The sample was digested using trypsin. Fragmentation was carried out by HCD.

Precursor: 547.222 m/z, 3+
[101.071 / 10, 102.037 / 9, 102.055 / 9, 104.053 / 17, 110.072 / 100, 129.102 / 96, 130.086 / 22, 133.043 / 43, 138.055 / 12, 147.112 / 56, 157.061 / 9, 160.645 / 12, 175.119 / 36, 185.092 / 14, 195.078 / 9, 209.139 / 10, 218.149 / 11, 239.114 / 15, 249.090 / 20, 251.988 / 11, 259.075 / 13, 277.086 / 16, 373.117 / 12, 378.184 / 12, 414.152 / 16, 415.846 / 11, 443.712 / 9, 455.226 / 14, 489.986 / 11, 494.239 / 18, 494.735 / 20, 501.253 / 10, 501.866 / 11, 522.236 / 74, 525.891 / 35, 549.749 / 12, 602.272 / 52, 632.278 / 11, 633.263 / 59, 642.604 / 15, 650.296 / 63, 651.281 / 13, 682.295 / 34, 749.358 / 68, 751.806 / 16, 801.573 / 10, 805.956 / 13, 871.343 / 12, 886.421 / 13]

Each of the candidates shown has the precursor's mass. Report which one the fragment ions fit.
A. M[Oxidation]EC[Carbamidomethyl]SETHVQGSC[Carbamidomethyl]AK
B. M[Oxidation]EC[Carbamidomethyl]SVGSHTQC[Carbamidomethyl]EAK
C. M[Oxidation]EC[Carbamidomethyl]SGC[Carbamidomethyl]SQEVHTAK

M[Oxidation]EC[Carbamidomethyl]SETHVQGSC[Carbamidomethyl]AK, listed as A. In terms of matched b and y ions, the counts are 12 for A, 5 for B and 5 for C.

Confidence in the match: very strong, 99%
Annotated peaks: 147.112: y1, 218.149: y2, 378.184: y3, 522.236: y5, 650.296: y6, 749.358: y7, 886.421: y8, 443.712: y8++, 494.239: y9++, 602.272: y11++, 682.295: y12++, 277.086: b2, 129.102: y1-H2O, 130.086: y1-NH3, 632.278: y6-H2O, 633.263: y6-NH3, 549.749: y10-H2O++, 259.075: b2-H2O, 373.117: b3-CH4SO, 249.090: a2, 525.891: p-CH4SO+++, 239.114: internal-TH, 101.071: imm(Q), 102.055: imm(E), 104.053: imm(M), 110.072: imm(H), 133.043: imm(C(cam))